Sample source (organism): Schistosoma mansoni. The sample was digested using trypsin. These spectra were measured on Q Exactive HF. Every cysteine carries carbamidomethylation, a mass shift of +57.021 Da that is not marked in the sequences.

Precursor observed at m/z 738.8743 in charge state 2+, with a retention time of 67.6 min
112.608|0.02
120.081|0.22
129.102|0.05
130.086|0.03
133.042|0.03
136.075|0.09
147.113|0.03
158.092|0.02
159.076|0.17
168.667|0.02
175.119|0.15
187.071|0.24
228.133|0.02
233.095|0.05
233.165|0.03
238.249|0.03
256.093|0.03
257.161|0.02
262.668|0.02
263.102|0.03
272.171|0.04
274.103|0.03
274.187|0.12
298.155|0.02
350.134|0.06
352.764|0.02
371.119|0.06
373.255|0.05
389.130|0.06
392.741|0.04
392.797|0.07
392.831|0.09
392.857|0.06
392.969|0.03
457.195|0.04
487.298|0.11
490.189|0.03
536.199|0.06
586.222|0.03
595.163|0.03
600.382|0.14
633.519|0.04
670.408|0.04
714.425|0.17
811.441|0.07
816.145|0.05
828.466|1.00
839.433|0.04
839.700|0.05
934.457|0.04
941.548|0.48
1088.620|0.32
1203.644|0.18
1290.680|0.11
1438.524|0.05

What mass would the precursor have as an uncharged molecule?
Neutral mass: 1475.734 Da; formula: (m/z − 1.00728) × 2.

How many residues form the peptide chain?
Length: 13 residues.

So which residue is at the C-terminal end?
Arginine, written R.

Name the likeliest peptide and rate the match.
DASDFINNLNVVR
Posterior probability: 0.99

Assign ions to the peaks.
imm. F: 120.08
y1-NH3: 158.09
a2: 159.08
y1: 175.12
b2: 187.07
internal IN: 228.13
b3-H2O: 256.09
y2-NH3: 257.16
internal DF: 263.10
b3: 274.10
y2: 274.19
internal SDF: 350.13
b4-H2O: 371.12
y3: 373.26
b4: 389.13
y4: 487.30
b5: 536.20
y5: 600.38
y6: 714.43
y7-NH3: 811.44
y7: 828.47
y8: 941.55
y9: 1088.62
y10: 1203.64
y11: 1290.68